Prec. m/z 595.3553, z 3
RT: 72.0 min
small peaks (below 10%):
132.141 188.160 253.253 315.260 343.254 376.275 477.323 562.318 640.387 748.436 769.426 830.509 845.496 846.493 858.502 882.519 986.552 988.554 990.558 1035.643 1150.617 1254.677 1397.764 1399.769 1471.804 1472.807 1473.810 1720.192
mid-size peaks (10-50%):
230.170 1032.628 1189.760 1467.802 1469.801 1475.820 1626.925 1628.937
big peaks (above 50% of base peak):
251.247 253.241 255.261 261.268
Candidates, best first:
  (tmt)-GGSGGK(tmt)LEYTK(tmt) - 0.90
Mods: a TMT 6/10/11-plex tag on the N-terminus, a TMT 6/10/11-plex tag on K6 and a TMT 6/10/11-plex tag on K11 | Molecular formula: C71[13C]12H137N16[15N]3O23 | Monoisotopic mass: 1783.0448 Da | Error: -0.4 ppm | Intensity explained: 12% | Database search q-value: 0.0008 | Observed mass: 1783.044 Da | Order not shown by the fragments: G1-K6
What each peak is: y1+ at 376.28, y2+ at 477.32, y3+ at 640.39, y4+ at 769.43, y5+ at 882.52, intact tag at 230.17

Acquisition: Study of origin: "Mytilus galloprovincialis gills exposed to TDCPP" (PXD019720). The origin of the sample is Mytilus galloprovincialis. Recorded for this sample: run type: fraction series; material: gills; mixed conditions: control, solvent control (acetone) and TDCPP 10 µg/L at 7 and 28 days; extract: high pH reversed-phase peptide fraction; fraction: fraction 6. Proteins were subjected to digestion with trypsin. Spectra from LTQ Orbitrap Elite.